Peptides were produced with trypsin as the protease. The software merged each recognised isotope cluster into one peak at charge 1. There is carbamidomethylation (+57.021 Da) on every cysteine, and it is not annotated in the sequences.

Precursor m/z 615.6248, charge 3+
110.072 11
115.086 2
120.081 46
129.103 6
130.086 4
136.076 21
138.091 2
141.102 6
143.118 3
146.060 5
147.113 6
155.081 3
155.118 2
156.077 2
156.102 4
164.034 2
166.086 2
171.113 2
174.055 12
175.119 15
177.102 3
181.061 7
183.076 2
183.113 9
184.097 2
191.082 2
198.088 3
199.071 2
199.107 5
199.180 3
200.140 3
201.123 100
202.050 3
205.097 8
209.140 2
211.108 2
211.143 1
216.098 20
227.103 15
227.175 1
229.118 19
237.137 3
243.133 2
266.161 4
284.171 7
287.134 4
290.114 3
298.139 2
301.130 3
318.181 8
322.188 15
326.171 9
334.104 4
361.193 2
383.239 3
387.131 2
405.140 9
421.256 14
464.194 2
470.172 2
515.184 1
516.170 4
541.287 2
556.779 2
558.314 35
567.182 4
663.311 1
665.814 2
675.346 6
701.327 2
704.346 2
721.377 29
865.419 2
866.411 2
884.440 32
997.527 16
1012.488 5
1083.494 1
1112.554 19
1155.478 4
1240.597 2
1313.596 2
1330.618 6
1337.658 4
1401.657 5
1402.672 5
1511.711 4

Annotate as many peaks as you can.
y1+ +R = 175.119 | y2+ +F = 322.188 | y3+ +V = 421.256 | y4+ +H = 558.314 | y5+ +Y = 721.377 | y5++ = 361.193 | y6+ +Y = 884.440 | y7+ +L = 997.527 | y8+ +D = 1112.554 | y8++ = 556.779 | y9+ +W(+31.99) = 1330.618 | y9++ = 665.814 | y10+ +A = 1401.657 | y10++ = 701.327 | y13++ +LSQ = 865.419 | b2+ +DL = 229.118 | y4-NH3+ = 541.287 | y5-NH3+ = 704.346 | y9-NH3+ = 1313.596 | y11-H2O+ = 1511.711 | b2-H2O+ = 211.108 | b3-H2O+ = 298.139 | a2+ = 201.123 | int. SQ-H2O = 198.088 | int. SQ = 216.098 | int. SQA = 287.134 | int. AW(+31.99) = 290.114 | int. YH = 301.130 | int. W(+31.99)D = 334.104 | int. AW(+31.99)D = 405.140 | int. YYH = 464.194 | imm(H) = 110.072 | imm(F) = 120.081 | imm(Y) = 136.076 | y10+ M+1 = 1402.672

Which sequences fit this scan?
DLSQAW(+31.99)DLYYHVFR
Match probability: 90%